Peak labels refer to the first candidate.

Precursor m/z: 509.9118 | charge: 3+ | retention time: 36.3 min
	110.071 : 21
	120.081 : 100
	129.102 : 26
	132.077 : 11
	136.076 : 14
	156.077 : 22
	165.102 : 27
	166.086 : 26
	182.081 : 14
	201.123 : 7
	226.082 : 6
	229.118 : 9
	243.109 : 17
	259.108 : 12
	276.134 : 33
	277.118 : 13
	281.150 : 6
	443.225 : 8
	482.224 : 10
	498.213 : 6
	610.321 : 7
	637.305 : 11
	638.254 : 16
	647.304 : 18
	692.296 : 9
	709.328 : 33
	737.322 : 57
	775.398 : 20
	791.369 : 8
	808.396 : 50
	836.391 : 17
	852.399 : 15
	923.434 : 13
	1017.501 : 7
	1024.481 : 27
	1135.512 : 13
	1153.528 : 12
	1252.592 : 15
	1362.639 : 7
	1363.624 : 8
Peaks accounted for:
156.077 y1 +H
243.109 y2 +S
443.225 y4 +SI
637.305 y6 +GH
852.399 y8 +SQ
923.434 y9 +A
1024.481 y10 +T
1153.528 y11 +E
1252.592 y12 +V
276.134 b2 +FQ
1135.512 y11-H2O
1362.639 y13-H2O
1363.624 y13-NH3
259.108 b2-NH3
201.123 SI internal
229.118 VE internal
110.071 H immonium
120.081 F immonium
Proposed peptide: FQVETASQGHSISH, confident
PTMs: none
Molecular formula: C65H98N20O23
Calculated monoisotopic mass: 1526.7114 Da
Precursor error: +1.4 ppm
Bonds covered: 9 of 13
Organism: Homo sapiens

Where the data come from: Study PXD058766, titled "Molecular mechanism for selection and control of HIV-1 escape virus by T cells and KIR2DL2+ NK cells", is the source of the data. Species in the dataset: Homo sapiens and Human immunodeficiency virus 1. Recorded for this sample: strain: CD4.221-C*12:02; material: B lymphoblastoid cells; treatment: HIV-1 NL4-3 PolV472A infection; genotype: virus Pol V472A mutant; time: 3 days post infection; extract: HLA class I peptides (W6/32 immunoprecipitation); fraction: odd fraction pool. The peptides were analyzed without enzymatic digestion. Data acquired on Q Exactive HF.